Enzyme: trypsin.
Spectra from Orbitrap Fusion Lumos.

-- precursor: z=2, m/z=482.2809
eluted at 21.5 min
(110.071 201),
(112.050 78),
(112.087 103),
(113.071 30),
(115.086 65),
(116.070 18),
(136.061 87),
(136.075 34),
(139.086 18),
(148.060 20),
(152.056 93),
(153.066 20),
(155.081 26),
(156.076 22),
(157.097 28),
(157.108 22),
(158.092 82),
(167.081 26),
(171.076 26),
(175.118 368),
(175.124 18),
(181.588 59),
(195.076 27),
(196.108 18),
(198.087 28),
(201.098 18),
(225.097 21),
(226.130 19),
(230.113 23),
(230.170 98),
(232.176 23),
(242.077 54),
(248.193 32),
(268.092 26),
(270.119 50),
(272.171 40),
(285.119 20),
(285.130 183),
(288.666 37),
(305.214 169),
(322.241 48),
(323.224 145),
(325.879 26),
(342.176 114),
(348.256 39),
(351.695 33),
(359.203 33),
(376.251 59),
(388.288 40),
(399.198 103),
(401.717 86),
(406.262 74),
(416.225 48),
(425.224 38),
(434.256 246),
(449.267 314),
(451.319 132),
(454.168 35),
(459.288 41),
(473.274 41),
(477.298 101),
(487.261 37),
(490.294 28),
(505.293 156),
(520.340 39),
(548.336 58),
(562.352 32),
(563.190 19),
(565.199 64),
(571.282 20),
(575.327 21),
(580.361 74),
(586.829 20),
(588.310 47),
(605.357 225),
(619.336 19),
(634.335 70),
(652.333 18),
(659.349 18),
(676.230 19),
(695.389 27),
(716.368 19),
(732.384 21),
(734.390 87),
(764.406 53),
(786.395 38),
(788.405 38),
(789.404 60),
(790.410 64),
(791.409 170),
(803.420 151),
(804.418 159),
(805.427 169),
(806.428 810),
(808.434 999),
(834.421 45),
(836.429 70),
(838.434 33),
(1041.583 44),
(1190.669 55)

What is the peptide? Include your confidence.
1. [TMTpro]-ATAGPSR: 0.99

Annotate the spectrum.
y1+ at 175.118, b4+ at 605.357, intact tag at 305.214, y3-NH3+ at 342.176, imm R-NH3 at 112.087, y4-NH3+ at 399.198, b2+ at 477.298, y1-NH3+ at 158.092, b1+ at 376.251, b3+ at 548.336, y4+ at 416.225, y6+ at 588.310, precursor-H2O++ at 473.274, b2-H2O+ at 459.288, a3+ at 520.340, a1+ at 348.256, y5+ at 487.261, y3+ at 359.203, y1-H2O+ at 157.108, y6-NH3+ at 571.282

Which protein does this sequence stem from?
Zinc transporter 7 (Slc30a7, Q9JKN1), residues 227 to 233.

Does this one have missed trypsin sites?
None present.